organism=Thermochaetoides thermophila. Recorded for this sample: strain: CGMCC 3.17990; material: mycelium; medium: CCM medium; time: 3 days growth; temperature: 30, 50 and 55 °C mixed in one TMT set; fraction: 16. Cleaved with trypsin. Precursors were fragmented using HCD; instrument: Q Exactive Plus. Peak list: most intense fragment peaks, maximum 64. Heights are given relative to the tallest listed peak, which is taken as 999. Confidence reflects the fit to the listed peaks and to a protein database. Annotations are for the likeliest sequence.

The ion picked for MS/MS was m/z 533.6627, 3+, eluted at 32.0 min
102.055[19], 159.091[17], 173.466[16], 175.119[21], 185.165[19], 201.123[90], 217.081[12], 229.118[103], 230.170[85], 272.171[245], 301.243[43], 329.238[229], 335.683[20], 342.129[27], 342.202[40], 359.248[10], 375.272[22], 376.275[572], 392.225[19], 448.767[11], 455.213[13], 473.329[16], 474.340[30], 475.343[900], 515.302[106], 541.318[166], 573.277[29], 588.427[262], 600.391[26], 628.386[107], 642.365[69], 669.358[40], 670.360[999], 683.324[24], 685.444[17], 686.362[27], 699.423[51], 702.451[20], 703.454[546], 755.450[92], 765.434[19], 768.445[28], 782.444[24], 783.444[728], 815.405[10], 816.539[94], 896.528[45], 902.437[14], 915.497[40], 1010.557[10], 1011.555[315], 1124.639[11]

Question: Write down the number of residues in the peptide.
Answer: Residue count: 10.

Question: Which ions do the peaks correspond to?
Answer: 102.055 (immonium E) | 201.123 (int. ID-CO) | 229.118 (int. ID) | 230.170 (tag ion) | 301.243 (a1) | 329.238 (b1) | 342.129 (int. PDE) | 342.202 (int. IID) | 359.248 (y1-NH3) | 376.275 (y1) | 455.213 (int. PDEI) | 475.343 (y2) | 541.318 (b3) | 588.427 (y3) | 642.365 (a4) | 670.360 (b4) | 683.324 (int. PDEIID) | 685.444 (y4-H2O) | 703.454 (y4) | 755.450 (a5) | 765.434 (b5-H2O) | 783.444 (b5) | 816.539 (y5) | 896.528 (b6) | 1011.555 (b7) | 1124.639 (b8)

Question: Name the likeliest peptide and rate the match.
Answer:
  [TMT6plex]-VPDEIIDIVK[TMT6plex], probability 0.99
Likely co-fragmented peptide: [TMT6plex]-DLGIASELWDPR, charge 3, m/z 534.29; its peaks: 175.119 (y1) | 272.171 (y2) | 515.302 (b3) | 573.277 (y4) | 628.386 (b4) | 686.362 (y5) | 699.423 (b5) | 815.405 (y6) | 902.437 (y7) | 915.497 (b7)